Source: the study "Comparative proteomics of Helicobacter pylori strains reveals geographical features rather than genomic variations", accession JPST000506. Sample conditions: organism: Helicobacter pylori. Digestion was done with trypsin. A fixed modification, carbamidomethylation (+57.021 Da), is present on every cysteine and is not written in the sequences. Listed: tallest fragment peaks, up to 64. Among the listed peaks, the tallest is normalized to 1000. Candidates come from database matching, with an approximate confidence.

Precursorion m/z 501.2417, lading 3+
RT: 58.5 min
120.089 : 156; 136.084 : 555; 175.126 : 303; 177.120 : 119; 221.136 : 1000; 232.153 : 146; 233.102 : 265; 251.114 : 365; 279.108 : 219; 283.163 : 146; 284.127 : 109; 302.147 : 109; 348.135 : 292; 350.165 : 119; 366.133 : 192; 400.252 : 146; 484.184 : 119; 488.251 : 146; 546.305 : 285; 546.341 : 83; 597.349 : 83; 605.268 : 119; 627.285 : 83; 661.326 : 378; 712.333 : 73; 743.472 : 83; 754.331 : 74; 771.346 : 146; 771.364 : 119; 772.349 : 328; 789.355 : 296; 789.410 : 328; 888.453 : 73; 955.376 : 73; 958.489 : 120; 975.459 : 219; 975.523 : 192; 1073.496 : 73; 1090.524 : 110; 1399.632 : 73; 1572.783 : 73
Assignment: TFYDSVQDENKR
Match confidence: 0.99
Lower-ranked matches: none in contention
Formula: C64H96N18O24
Theoretical neutral mass: 1500.6845 Da
Share of listed intensity explained: 20%
Cleavages seen: 6 of 11
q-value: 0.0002
Observed mass: 1500.703 Da
Residues the ladder does not order: T1-F2, V6-Q7, E9-R12
Ions assigned:
y4+	546.305
y5+	661.326
y7+	888.453
y8++	488.251
y9+	1090.524
y10++	627.285
y6-H2O+	771.364
y6-NH3+	772.349
y9-NH3+	1073.496